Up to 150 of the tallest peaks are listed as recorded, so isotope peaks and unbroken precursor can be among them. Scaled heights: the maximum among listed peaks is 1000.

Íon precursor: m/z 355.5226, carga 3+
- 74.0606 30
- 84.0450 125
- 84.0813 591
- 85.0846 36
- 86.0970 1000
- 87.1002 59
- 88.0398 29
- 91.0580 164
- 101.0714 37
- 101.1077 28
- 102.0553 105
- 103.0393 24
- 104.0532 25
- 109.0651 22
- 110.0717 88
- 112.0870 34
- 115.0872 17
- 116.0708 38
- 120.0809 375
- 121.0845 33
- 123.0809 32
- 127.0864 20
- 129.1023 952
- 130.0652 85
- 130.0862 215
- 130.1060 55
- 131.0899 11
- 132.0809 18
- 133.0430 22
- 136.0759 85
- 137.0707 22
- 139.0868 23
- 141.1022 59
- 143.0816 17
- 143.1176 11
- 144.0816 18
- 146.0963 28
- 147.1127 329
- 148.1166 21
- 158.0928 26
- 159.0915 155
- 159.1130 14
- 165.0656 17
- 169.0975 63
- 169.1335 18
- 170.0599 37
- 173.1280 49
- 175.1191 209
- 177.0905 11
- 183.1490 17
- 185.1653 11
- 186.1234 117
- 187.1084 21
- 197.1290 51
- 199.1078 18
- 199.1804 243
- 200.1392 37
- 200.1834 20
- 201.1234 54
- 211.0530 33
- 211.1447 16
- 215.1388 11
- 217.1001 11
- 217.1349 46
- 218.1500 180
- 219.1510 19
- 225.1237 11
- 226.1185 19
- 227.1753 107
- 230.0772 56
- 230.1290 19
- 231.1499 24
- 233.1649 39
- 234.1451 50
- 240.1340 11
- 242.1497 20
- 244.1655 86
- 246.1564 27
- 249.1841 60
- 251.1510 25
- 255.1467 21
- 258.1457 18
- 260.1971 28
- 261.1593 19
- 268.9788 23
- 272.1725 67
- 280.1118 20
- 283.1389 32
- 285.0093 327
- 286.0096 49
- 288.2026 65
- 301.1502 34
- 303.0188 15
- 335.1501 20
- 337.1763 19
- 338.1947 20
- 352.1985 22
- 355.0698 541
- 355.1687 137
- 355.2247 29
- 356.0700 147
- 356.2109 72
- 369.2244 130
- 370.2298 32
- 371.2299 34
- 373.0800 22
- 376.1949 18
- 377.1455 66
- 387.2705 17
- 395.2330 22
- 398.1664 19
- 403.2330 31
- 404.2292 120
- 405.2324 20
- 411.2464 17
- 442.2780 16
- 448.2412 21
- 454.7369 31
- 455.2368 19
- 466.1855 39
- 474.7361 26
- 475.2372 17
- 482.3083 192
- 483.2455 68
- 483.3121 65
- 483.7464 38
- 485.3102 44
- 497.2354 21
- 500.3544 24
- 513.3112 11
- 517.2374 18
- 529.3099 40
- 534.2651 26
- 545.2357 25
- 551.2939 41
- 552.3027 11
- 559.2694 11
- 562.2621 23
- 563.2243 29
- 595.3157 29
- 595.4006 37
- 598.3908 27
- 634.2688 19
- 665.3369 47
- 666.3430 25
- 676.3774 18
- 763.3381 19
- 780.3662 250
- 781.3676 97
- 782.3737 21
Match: VGKDNFWAK (near certain)
Modified residues: none | Formula: C50H73N13O13 | Calculated monoisotopic mass: 1063.5451 Da | Error: +0.8 ppm | Intensity explained: 39% | From protein: Drebrin-like protein (Dbnl, Q62418) | Location: 174-182 | Organism: Mus musculus | Neutral mass: 1063.546 Da
What each peak is: 147.1127 = y1; 74.0606 = y1 2+; 218.1500 = y2; 404.2292 = y3; 551.2939 = y4; 665.3369 = y5; 780.3662 = y6; 454.7369 = y7 2+; 483.2455 = y8 2+; 130.0862 = y1-NH3; 200.1392 = y2-H2O; 201.1234 = y2-NH3; 534.2651 = y4-NH3; 763.3381 = y6-NH3; 474.7361 = y8-NH3 2+; 139.0868 = b2-H2O; 497.2354 = b5-NH3; 129.1023 = a2; 301.1502 = internal GKD; 377.1455 = internal DNF; 563.2243 = internal DNFW; 84.0813 = imm K-NH3; 88.0398 = imm D; 101.1077 = imm K; 120.0809 = imm F; 159.0915 = imm W; 85.0846 = imm K-NH3 iso1; 121.0845 = imm F iso1; 130.1060 = a2 iso1; 131.0899 = y1-NH3 iso1; 148.1166 = y1 iso1; 219.1510 = y2 iso1; 405.2324 = y3 iso1; 455.2368 = y7 2+ iso1; 475.2372 = y8-NH3 2+ iso1; 483.7464 = y8 2+ iso1; 552.3027 = y4 iso1; 666.3430 = y5 iso1; 781.3676 = y6 iso1; 782.3737 = y6 iso2

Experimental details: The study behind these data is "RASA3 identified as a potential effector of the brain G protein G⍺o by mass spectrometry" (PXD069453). Source species: Mus musculus. Conditions of this sample: material: whole brain lysate immunoprecipitate; treatment: control IgG IP; extract: gel plug in-gel tryptic digest. enzyme=trypsin. Instrument used: Q Exactive Plus.